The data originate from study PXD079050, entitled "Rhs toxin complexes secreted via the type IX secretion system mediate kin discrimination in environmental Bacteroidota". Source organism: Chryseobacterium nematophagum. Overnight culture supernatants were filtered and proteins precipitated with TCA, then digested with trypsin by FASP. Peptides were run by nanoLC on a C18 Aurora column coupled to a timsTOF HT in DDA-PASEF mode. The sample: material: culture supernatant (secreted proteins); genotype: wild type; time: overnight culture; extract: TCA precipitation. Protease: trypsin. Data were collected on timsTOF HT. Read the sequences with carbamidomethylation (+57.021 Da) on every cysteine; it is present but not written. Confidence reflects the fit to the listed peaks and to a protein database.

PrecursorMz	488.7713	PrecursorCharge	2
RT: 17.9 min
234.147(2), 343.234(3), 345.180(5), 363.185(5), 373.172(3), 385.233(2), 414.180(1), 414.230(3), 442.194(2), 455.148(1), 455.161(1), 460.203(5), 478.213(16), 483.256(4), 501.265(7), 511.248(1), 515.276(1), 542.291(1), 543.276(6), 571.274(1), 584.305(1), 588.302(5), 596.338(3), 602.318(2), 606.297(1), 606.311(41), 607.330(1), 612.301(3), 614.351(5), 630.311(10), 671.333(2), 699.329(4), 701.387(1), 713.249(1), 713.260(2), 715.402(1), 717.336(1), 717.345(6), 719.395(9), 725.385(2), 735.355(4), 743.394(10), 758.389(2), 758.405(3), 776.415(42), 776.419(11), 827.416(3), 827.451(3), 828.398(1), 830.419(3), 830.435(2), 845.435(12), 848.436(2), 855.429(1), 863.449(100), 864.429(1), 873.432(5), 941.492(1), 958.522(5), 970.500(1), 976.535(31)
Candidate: LSGIKDESK (0.99)
Molecular formula: C41H73N11O16
Mass error: +4.5 ppm
Explained intensity: 73%
Observed mass: 975.528 Da
Marked peaks:
m/z 863.45: y8
m/z 776.42: y7
m/z 606.31: y5
m/z 976.54: prec
m/z 478.21: y4
m/z 845.44: y8-H2O
m/z 743.39: b7
m/z 719.40: y6
m/z 588.30: y5-H2O
m/z 460.20: y4-H2O
m/z 614.35: b6
m/z 363.19: y3
m/z 345.18: y3-H2O
m/z 596.34: b6-H2O
m/z 758.41: y7-H2O
m/z 830.42: b8
m/z 373.17: internal-KDE
m/z 725.39: b7-H2O
m/z 234.15: y2
m/z 715.40: a7
m/z 701.39: y6-H2O